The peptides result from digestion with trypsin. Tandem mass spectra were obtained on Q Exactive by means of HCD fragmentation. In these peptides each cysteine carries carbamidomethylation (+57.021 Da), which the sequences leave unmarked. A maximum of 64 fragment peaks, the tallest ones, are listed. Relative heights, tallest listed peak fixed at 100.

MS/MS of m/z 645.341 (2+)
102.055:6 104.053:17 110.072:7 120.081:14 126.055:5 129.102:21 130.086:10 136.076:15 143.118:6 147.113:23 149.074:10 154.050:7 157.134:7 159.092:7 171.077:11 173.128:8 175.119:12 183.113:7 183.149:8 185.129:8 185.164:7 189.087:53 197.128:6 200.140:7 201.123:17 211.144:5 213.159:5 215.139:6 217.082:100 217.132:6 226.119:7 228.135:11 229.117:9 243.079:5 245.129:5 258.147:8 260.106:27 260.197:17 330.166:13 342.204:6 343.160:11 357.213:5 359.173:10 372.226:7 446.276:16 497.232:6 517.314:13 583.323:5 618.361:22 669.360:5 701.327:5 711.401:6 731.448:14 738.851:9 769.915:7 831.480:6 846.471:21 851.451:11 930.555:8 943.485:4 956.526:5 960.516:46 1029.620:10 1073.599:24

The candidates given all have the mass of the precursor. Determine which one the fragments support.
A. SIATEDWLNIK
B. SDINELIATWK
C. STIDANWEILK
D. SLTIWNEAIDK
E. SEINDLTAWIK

Option: E; peptide: SEINDLTAWIK. Count of matched b and y ions: 3 for A, 3 for B, 3 for C, 2 for D and 11 for E.

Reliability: high, 99%
What each peak is: 102.06 = immonium E; 129.10 = y1-H2O; 130.09 = y1-NH3; 147.11 = y1; 159.09 = immonium W; 189.09 = a2; 197.13 = internal LT-H2O; 200.14 = internal IN-CO; 201.12 = internal DL-CO; 215.14 = internal LT; 217.08 = b2; 228.14 = internal IN; 229.12 = internal DL; 260.20 = y2; 330.17 = b3; 343.16 = internal IND; 446.28 = y3; 517.31 = y4; 618.36 = y5; 731.45 = y6; 846.47 = y7; 943.49 = y8-NH3; 960.52 = y8; 1073.60 = y9
Probably co-isolated: MQVVTDLLEIK [z=2] - 260.11 = b2; 359.17 = b3; 831.48 = y7; 930.56 = y8; 1029.62 = y9